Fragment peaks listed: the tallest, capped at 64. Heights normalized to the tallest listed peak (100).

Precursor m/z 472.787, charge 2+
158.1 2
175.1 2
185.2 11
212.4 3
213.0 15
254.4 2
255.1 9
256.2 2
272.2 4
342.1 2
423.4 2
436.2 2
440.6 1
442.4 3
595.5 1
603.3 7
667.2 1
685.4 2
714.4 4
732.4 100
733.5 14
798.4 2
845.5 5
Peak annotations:
* 603.3 = y5
* 732.4 = y6
* 845.5 = y7
* 213.0 = b2
* 342.1 = b3
* 685.4 = b6
* 798.4 = b7
* 714.4 = y6-18
* 185.2 = a2
* 733.5 = y6 isotope
Candidates, best first: {"VIEETLLK": 0.99}
Modified residues: none; Chemical formula: C43H77N9O14; Explained intensity: 83%; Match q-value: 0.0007; Precursor neutral mass: 943.559 Da; Stretches of unproven order: E4-L6

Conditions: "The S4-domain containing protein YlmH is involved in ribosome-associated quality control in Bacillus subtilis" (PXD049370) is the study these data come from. The biological source of the sample is Bacillus subtilis subsp. subtilis str. 168. Conditions of this sample: strain: 168; material: cells; medium: LB; extract: anti-FLAG affinity pull-down, in-gel tryptic digest. Proteins were cut into peptides with trypsin. The data come from Q Exactive Plus. The fragment scans are low resolution (about ±0.5 m/z).